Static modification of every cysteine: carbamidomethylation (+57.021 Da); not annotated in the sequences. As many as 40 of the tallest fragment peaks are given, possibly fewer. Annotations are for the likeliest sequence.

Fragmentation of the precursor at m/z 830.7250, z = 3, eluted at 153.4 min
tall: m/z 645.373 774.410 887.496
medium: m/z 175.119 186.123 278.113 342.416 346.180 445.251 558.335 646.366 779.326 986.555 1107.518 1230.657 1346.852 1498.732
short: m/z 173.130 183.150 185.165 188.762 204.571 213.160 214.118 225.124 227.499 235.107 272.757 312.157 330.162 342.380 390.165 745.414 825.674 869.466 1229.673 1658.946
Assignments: y1 +R = 175.119 | y3 +GN = 346.180 | y4 +V = 445.251 | y5 +I = 558.335 | y6 +S = 645.373 | y7 +E = 774.410 | y8 +L = 887.496 | y9 +V = 986.555 | b2 +YN = 278.113 | VL-CO internal = 185.165 | VL internal = 213.160
Candidate: YNITCFDAEFDQVLESIVGNR 90%
Mods: only the fixed ones
Precursor error: -0.0 ppm
Matched intensity: 62%
Backbone bonds with an ion: 9 of 20
Observed mass: 2489.153 Da
Stretches of unproven order: Y1-N2, I3-Q12, G19-N20

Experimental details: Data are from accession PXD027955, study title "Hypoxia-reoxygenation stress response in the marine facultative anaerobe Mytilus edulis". The sample comes from Mytilus edulis. Recorded for this sample: material: digestive gland mitochondria; extract: phosphoprotein enrichment; treatment: hypoxia-reoxygenation (10 min anoxia, 15 min reoxygenation). The digesting enzyme was trypsin. The peptides were measured on Q Exactive.